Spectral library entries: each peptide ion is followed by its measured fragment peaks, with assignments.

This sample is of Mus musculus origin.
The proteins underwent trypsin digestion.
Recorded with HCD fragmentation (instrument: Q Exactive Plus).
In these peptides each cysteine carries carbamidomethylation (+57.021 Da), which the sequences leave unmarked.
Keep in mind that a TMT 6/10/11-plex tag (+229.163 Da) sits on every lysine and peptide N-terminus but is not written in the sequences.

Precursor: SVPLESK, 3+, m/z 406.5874
```
(102.055 m/z, 26) imm. E
(110.060 m/z, 5)
(110.097 m/z, 2)
(112.112 m/z, 5)
(120.081 m/z, 2)
(148.060 m/z, 1)
(156.065 m/z, 1)
(157.125 m/z, 8)
(171.076 m/z, 9)
(173.149 m/z, 4)
(176.159 m/z, 1)
(177.912 m/z, 1)
(178.145 m/z, 1)
(178.646 m/z, 51)
(178.654 m/z, 2)
(186.153 m/z, 2)
(188.159 m/z, 4)
(199.071 m/z, 2)
(215.138 m/z, 6) internal-LE-CO
(220.165 m/z, 3)
(223.144 m/z, 7)
(230.170 m/z, 100) tag ion
(232.157 m/z, 6) y2++
(243.134 m/z, 4) internal-LE
(243.167 m/z, 45)
(247.196 m/z, 2)
(248.180 m/z, 2)
(257.165 m/z, 8)
(269.184 m/z, 1)
(278.667 m/z, 4)
(290.704 m/z, 4)
(301.887 m/z, 1)
(308.719 m/z, 1)
(313.243 m/z, 6)
(330.269 m/z, 7)
(356.284 m/z, 11)
(367.228 m/z, 1)
(375.272 m/z, 1)
(376.275 m/z, 47) y1+
(383.296 m/z, 1)
(384.279 m/z, 6)
(445.295 m/z, 6) y2-H2O+
(462.302 m/z, 1)
(463.306 m/z, 92) y2+
(469.276 m/z, 2)
(470.246 m/z, 2)
(470.280 m/z, 60)
(485.327 m/z, 14) a3+
(490.261 m/z, 1)
(495.312 m/z, 2) b3-H2O+
(512.320 m/z, 1)
(513.322 m/z, 93) b3+
(556.327 m/z, 1)
(574.338 m/z, 20) y3-H2O+
(592.348 m/z, 39) y3+
(598.411 m/z, 15) a4+
(626.407 m/z, 19) b4+
(705.435 m/z, 6) y4+
(732.677 m/z, 1)
(939.872 m/z, 1)
```
Conf.: 90%